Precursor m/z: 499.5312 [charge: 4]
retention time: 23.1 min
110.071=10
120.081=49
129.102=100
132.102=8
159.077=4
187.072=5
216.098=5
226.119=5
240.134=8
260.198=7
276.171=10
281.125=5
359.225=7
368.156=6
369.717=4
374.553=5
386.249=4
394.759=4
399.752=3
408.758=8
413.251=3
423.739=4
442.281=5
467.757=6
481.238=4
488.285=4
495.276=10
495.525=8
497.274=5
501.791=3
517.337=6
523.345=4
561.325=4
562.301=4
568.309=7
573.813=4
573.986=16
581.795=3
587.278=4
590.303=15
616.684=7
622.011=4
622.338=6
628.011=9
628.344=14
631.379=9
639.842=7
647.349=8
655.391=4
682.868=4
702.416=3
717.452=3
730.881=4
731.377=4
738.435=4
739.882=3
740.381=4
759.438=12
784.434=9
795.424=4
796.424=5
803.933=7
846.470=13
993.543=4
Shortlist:
  FKKGQKVGEFSGANKEKL (confidence 99%)
Theoretical neutral mass: 1994.0949 Da
Matched intensity: 53%
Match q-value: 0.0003
Protein match: Thioredoxin (TXN, P10599)
Observed mass: 1994.096 Da
Residues whose order the peaks leave open: G4-K6, G8-E9
Annotated peaks:
| m/z | ion |
|---|---|
| 120.081 | immonium F |
| 573.986 | y16^3 |
| 590.303 | y11^2 |
| 846.470 | y8 |
| 759.438 | y7 |
| 276.171 | b2 |
| 495.276 | precursor-NH3^4 |
| 631.379 | y5 |
| 495.525 | precursor-NH3^4 13C |
| 408.758 | b7^2 |
| 132.102 | y1 |
| 647.349 | b12^2 |
| 359.225 | b6^2 |
| 639.842 | y12^2 |
| 260.198 | y2 |
| 803.933 | b15^2 |
| 616.684 | y17^3 |
| 517.337 | y4 |
| 497.274 | y9^2 |
| 216.098 | int(SGA) |
| 442.281 | int(KKGQ) |
| 187.072 | int(GE) |
| 796.424 | y15^2 |
| 682.868 | b13^2 |
| 993.543 | y9 |
| 423.739 | y8^2 |
| 159.077 | int(GE-CO) |
| 795.424 | b15-NH3^2 |
| 731.377 | b14-NH3^2 |
| 622.011 | b17^3 |
| 730.881 | b14-H2O^2 |
| 501.791 | b9^2 |
| 399.752 | b7-H2O^2 |
| 581.795 | y11-NH3^2 |
| 702.416 | y6 |
| 413.251 | int(GQKV) |

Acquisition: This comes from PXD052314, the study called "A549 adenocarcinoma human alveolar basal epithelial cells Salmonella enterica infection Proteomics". The study covers Escherichia coli and Homo sapiens. The sample: strain: A549; material: cells. The spectra come from peptides that were not subjected to protease digestion. Note that the data were acquired on Orbitrap Exploris 480 with HCD fragmentation.